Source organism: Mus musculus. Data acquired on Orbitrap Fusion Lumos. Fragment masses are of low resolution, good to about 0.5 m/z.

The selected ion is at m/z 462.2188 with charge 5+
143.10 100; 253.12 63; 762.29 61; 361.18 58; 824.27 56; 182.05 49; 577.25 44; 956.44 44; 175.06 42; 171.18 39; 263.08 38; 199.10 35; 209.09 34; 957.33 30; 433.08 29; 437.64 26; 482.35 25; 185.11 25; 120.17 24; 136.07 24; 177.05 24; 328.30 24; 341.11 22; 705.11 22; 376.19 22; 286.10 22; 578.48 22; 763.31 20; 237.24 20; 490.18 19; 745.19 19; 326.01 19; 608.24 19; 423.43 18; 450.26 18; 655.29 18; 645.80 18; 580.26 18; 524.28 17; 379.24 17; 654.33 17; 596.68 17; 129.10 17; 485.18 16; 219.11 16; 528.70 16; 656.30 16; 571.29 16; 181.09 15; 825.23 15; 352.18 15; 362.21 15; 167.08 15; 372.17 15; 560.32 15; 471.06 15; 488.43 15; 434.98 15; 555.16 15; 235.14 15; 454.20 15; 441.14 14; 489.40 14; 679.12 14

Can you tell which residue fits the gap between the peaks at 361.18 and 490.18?
The difference is 129.00, which corresponds to glutamate (E), residue mass 129.04.

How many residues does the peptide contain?
It contains 21 residues.

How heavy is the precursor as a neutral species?
(m/z − 1.00728) × 5 = 2306.058 Da.

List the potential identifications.
GLDM(ox)LVFAHDHVGHGQSEGER (0.99)

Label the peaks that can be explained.
y1 (175.06), y3 (361.18), y3(2+) (181.09), y4 (490.18), y5 (577.25), y7 (762.29), y8(2+) (450.26), y9 (956.44), y10(2+) (528.70), y11(2+) (596.68), y12(2+) (654.33), b2 (171.18), b3 (286.10), b4 (433.08), a2 (143.10), imm F (120.17), y3 13C (362.21), y7 13C (763.31), y9 13C (957.33)